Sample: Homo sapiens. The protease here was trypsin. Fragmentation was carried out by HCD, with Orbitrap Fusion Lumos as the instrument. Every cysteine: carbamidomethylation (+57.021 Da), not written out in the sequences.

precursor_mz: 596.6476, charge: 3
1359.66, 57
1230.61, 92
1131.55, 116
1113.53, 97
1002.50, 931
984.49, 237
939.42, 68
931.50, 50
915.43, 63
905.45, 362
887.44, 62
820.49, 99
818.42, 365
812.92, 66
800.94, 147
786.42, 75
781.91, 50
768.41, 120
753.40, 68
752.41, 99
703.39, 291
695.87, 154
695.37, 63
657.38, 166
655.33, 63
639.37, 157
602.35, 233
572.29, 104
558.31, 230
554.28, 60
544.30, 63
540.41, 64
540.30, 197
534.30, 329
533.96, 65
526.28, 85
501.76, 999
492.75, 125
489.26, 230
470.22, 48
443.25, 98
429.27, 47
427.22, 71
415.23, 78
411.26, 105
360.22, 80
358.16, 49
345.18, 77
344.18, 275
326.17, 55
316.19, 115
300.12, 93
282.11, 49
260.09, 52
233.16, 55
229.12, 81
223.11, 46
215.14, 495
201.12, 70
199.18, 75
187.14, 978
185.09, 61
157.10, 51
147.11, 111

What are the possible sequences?
TITLEVEPSDTIENVK (99%)

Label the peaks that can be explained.
147.11 y1
157.10 int(PS-CO)
185.09 int(PS)
187.14 a2
201.12 int(EV-CO)
215.14 b2
229.12 int(EV)
282.11 int(PSD-H2O)
300.12 int(PSD)
316.19 b3
326.17 int(VEP)
344.18 int(TLE)
358.16 int(EVE)
360.22 y3
411.26 b4-H2O
429.27 b4
443.25 int(TLEV)
489.26 y4
492.75 y9-H2O++
501.76 y9++
540.30 b5-H2O
558.31 b5
602.35 y5
639.37 b6-H2O
657.38 b6
703.39 y6
768.41 b7-H2O
786.42 b7
818.42 y7
887.44 y8-H2O
905.45 y8
984.49 y9-H2O
1002.50 y9
1113.53 y10-H2O
1131.55 y10
1230.61 y11
1359.66 y12

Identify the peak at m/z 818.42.
At m/z 818.42: y7, corresponding to the last 7 residues (DTIENVK), charge 1+.

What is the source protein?
Ubiquitin-ribosomal protein eL40 fusion protein (UBA52, P62987), residues 12 to 27; number of other genes with the same peptide: 3.

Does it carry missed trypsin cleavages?
None present.